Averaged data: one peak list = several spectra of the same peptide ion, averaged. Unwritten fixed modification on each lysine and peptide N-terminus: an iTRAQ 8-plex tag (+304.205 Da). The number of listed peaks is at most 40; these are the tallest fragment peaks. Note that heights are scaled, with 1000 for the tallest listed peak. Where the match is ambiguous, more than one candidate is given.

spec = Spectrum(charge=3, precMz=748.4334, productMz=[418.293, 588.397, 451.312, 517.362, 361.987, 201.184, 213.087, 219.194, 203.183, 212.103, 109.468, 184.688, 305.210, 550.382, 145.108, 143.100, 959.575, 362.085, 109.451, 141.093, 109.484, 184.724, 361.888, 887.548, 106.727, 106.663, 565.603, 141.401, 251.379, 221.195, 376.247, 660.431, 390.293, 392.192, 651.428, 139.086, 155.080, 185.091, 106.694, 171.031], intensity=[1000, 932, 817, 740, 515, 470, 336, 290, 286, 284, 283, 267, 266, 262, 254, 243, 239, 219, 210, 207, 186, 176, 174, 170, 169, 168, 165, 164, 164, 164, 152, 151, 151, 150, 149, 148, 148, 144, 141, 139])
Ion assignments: 418.29: b1 | 588.40: b3 | 451.31: y1 | 517.36: b2 | 212.10: PGG internal | 305.21: whole tag | 550.38: y2 | 959.58: y7 | 887.55: b6 | 651.43: y3
Sequences that fit: {"LVAAIDGQPDPGGPTVK": 0.99}
Calculated monoisotopic mass: 2242.2783 Da; Bonds covered: 8 of 16; Protein's organism: Arabidopsis thaliana; Residues whose order the peaks leave open: A4-D6, G7-D10, P11-P14

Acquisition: Sample source (organism): Arabidopsis thaliana. Fragmented by HCD.